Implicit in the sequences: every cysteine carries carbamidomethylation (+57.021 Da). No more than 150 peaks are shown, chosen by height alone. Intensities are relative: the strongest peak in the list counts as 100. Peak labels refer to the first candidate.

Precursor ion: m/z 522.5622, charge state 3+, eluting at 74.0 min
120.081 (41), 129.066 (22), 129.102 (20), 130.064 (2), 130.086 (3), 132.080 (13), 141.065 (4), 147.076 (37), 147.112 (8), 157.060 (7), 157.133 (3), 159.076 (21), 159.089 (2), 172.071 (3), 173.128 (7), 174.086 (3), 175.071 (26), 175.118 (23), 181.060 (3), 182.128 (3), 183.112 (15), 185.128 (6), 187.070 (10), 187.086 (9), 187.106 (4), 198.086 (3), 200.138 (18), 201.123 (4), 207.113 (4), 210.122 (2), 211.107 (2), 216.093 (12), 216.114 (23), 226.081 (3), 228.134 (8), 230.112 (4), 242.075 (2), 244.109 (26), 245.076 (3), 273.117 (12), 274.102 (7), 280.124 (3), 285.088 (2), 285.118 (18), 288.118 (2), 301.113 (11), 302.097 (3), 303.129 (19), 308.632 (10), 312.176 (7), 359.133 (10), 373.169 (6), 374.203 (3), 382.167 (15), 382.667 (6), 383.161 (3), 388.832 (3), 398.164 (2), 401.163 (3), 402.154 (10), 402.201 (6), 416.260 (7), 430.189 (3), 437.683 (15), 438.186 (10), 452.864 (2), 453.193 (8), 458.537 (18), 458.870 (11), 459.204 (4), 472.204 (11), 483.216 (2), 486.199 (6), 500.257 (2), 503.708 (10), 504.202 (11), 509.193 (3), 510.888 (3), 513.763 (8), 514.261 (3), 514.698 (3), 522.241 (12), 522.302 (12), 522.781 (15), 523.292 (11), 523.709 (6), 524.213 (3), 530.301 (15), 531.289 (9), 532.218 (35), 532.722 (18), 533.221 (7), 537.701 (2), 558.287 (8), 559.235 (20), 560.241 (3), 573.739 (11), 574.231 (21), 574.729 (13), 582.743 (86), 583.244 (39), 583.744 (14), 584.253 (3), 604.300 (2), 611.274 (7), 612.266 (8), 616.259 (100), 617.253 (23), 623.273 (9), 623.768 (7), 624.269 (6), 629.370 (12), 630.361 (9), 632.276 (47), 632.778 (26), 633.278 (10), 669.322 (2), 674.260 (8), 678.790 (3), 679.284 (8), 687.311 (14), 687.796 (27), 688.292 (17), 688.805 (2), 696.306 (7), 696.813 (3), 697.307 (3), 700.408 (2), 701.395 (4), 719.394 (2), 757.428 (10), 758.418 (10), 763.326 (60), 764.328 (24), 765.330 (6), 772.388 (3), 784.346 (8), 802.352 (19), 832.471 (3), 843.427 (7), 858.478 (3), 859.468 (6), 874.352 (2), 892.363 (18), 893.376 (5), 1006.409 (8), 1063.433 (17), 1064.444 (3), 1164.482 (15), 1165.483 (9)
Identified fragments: y1 +R 175.118; y2 +H 312.176; y3 +C 472.204; y4 +S 559.235; y4^2+ 280.124; y5 +G 616.259; y5^2+ 308.632; y6 +F 763.326; y6^2+ 382.167; y7 +E 892.363; y8 +N 1006.409; y8^2+ 503.708; y9 +G 1063.433; y9^2+ 532.218; y10 +T 1164.482; y10^2+ 582.743; y11^2+ +V 632.276; y12^2+ +Q 696.306; b2 +SS 175.071; b3 +Q 303.129; b4 +V 402.201; y7-H2O 874.352; y7-H2O^2+ 437.683; y10-H2O^2+ 573.739; y10-NH3^2+ 574.231; y11-H2O^2+ 623.273; y12-NH3^2+ 687.796; b2-H2O 157.060; b3-H2O 285.118; a2 147.076; a4 374.203; internal TG-H2O 141.065; internal TG 159.076; internal GN 172.071; internal VT-CO 173.128; internal VT-H2O 183.112; internal QV-CO 200.138; internal VT 201.123; internal QV 228.134; internal TGN 273.117; internal GNE 301.113; imm F 120.081; y6^2+ M+1 382.667; y7-H2O^2+ M+1 438.186; y9^2+ M+1 532.722; y9^2+ M+2 533.221; y4 M+1 560.241; y10-NH3^2+ M+1 574.729; y10^2+ M+1 583.244; y10^2+ M+2 583.744; y11^2+ M+1 632.778; y11^2+ M+2 633.278; y12-NH3^2+ M+1 688.292; y12^2+ M+1 696.813; y6 M+1 764.328; y6 M+2 765.330; y9 M+1 1064.444; y10 M+1 1165.483
Likeliest peptide: SSQVTGNEFGSCHR, 0.99
Theoretical neutral mass: 1564.6689 Da
Share of listed intensity explained: 62%
Cleavages seen: 12 of 13
Precursor neutral mass: 1564.665 Da
Order not shown by the fragments: none

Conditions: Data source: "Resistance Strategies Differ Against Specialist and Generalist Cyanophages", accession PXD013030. Digestion protease: trypsin. The instrument in this experiment was Q Exactive; ions were fragmented by HCD.